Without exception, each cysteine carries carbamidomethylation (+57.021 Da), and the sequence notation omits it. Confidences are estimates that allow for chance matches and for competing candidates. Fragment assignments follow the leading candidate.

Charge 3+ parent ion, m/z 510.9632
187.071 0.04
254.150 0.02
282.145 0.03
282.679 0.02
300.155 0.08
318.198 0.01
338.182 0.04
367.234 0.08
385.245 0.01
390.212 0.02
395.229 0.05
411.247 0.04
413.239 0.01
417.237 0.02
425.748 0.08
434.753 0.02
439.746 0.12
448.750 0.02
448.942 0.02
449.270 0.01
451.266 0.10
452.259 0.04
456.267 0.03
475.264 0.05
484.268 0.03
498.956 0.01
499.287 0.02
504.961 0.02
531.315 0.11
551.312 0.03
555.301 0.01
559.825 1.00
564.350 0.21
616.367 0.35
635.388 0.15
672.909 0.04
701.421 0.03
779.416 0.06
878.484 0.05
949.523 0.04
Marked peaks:
mz,ion
338.182,y2 +YR
451.266,y3 +L
564.350,y4 +L
282.679,y4 2+
635.388,y5 +A
318.198,y5 2+
531.315,y9 2+
559.825,y10 2+ +G
616.367,y11 2+ +L
411.247,y11 3+
672.909,y12 2+ +L
448.942,y12 3+
701.421,y13 2+ +G
187.071,b2 +EG
300.155,b3 +L
413.239,b4 +L
448.750,b9 2+
484.268,b10 2+ +A
551.312,y10-NH3 2+
282.145,b3-H2O
395.229,b4-H2O
779.416,b8-H2O
390.212,b8-H2O 2+
878.484,b9-H2O
439.746,b9-H2O 2+
949.523,b10-H2O
475.264,b10-H2O 2+
385.245,a4
504.961,p-H2O 3+
Proposed sequence: EGLLGGRNVALLYR, secure
Calculated monoisotopic mass: 1529.8678 Da
Explained intensity: 89%
Cleavages seen: 9 of 13

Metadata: The sample: run type: standard. Frag. method: HCD. The sample consists of synthetic peptides.